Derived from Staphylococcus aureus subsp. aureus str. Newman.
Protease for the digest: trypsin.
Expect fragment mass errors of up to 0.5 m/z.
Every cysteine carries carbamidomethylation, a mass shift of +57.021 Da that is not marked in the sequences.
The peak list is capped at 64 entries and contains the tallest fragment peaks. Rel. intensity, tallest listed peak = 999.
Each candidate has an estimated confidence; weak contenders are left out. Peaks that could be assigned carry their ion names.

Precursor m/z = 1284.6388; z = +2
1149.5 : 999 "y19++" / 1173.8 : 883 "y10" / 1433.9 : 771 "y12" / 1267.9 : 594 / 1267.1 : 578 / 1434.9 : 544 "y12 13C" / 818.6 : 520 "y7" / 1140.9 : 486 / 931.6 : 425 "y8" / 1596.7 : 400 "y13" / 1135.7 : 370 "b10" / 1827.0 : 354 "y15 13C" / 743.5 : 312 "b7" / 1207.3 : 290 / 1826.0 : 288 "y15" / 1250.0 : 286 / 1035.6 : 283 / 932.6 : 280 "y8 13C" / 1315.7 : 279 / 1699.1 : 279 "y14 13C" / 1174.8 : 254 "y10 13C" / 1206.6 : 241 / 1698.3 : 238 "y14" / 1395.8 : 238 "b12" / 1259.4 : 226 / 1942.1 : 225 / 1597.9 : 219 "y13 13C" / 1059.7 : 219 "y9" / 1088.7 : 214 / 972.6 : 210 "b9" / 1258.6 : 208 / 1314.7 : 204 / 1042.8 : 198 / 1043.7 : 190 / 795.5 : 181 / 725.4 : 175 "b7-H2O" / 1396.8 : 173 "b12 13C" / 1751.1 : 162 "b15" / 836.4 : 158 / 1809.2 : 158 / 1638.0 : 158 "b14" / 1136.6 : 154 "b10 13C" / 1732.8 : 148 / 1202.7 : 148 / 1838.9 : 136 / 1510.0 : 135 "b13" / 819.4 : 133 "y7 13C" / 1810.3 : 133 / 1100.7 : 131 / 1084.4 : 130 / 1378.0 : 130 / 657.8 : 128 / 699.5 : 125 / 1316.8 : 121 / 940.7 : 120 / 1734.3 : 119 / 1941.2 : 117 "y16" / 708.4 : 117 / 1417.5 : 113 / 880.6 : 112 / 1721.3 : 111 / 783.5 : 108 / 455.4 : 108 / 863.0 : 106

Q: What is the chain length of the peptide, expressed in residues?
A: It contains 22 residues.

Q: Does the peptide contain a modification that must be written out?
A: No reportable modification.

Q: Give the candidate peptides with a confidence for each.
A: GVDNNKDQTYFLNQLSQQQLSK (confidence 0.99)

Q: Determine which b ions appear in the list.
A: b7, b9, b10, b12, b13, b14 and b15.